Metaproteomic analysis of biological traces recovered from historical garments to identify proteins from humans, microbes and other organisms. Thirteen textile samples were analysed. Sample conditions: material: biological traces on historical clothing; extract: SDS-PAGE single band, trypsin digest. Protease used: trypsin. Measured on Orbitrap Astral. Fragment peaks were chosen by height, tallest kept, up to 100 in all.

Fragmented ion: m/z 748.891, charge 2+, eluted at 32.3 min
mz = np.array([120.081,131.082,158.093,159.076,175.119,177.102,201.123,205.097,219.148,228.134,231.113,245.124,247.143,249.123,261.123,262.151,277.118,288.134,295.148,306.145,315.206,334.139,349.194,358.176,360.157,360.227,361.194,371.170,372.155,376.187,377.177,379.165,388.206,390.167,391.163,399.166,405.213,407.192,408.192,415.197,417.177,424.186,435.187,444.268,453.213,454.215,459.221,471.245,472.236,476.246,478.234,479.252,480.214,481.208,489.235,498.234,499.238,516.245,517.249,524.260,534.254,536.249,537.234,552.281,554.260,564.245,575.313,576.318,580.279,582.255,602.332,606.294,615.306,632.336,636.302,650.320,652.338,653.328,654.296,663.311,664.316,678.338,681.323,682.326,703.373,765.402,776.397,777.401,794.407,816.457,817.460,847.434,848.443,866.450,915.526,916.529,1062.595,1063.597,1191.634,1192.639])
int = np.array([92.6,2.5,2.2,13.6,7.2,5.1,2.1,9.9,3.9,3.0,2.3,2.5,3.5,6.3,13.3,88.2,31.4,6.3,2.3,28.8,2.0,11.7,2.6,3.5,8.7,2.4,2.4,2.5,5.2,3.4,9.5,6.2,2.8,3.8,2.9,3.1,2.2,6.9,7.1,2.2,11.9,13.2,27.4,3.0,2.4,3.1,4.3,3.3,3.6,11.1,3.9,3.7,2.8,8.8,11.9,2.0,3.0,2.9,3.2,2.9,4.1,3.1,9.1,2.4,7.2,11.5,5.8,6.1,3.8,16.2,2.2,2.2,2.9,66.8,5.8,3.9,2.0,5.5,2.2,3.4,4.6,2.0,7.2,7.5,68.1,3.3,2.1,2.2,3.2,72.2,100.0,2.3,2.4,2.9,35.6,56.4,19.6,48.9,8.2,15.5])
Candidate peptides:
  TGFEFVLAGVVDSR	0.99
Mods: none
Chemical formula: C68H105N17O21
Theoretical neutral mass: 1495.7671 Da
Bonds covered: 12 of 13
Precursor neutral mass: 1495.767 Da
Order not shown by the fragments: T1-G2
Fragment matches: 120.081 is F immonium; 262.151 is y2; 816.457 is y8; 703.373 is y7; 632.336 is y6; 915.526 is y9; 277.118 is int(FE); 306.145 is b3; 435.187 is b4; 1062.595 is y10; 582.255 is b5; 159.076 is b2; 424.186 is int(FEF); 417.177 is b4-H2O; 334.139 is int(GFE); 564.245 is b5-H2O; 476.246 is y4; 205.097 is int(GF); 377.177 is y3; 481.208 is int(GFEF); 1191.634 is y11; 554.260 is a5; 681.323 is b6; 175.119 is y1; 407.192 is a4; 249.123 is int(FE-CO); 288.134 is b3-H2O; 575.313 is y5; 653.328 is a6; 177.102 is int(GF-CO); 459.221 is y4-NH3; 219.148 is int(FV-CO); 247.143 is int(FV); 358.176 is int(EFV-H2O); 376.187 is int(EFV); 663.311 is b6-H2O; 794.407 is b7; 228.134 is int(AGV); 615.306 is y6-NH3; 131.082 is a2; 245.124 is y2-NH3; 848.443 is b8-H2O iso1; 360.227 is int(FVL); 847.434 is b8-H2O; 158.093 is y1-NH3; 776.397 is b7-H2O